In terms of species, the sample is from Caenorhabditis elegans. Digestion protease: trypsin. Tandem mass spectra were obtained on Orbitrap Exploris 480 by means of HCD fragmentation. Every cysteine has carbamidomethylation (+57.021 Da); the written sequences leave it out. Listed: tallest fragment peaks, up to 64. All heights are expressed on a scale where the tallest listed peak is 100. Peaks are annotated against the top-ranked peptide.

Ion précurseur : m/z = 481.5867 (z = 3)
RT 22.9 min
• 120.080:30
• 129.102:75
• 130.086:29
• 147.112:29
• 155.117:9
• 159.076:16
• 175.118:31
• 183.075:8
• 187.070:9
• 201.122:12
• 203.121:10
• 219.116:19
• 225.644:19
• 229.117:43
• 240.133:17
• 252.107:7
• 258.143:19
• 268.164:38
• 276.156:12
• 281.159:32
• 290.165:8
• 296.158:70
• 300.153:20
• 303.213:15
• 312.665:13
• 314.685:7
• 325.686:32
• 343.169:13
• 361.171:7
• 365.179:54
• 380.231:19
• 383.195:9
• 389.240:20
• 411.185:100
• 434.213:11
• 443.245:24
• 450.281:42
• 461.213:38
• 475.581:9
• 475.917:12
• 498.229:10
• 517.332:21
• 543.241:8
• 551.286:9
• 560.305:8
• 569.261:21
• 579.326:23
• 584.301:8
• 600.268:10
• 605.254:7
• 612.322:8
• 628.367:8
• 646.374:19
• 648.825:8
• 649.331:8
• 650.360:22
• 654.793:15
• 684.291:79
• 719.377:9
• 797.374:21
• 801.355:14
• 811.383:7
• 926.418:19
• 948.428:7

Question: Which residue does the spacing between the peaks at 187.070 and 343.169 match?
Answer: A difference of 156.099 is observed; it matches arginine (R), residue mass 156.101.

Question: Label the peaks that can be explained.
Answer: 147.112 y1 | 276.156 y2 | 389.240 y3 | 517.332 y4 | 646.374 y5 | 380.231 y6^2 | 443.245 y11^3 | 187.070 b2 | 343.169 b3 | 569.261 b5 | 684.291 b6 | 797.374 b7 | 926.418 b8 | 584.301 b10^2 | 648.825 b11^2 | 129.102 y1-18 | 130.086 y1-17 | 258.143 y2-18 | 628.367 y5-18 | 314.685 y5-18^2 | 159.076 a2 | 475.581 parent-18^3 | 498.229 internal RPED | 475.917 parent-18^3 isotope | 649.331 b11^2 isotope

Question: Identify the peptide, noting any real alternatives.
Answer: {"DARPEDLEKLEK": 0.99}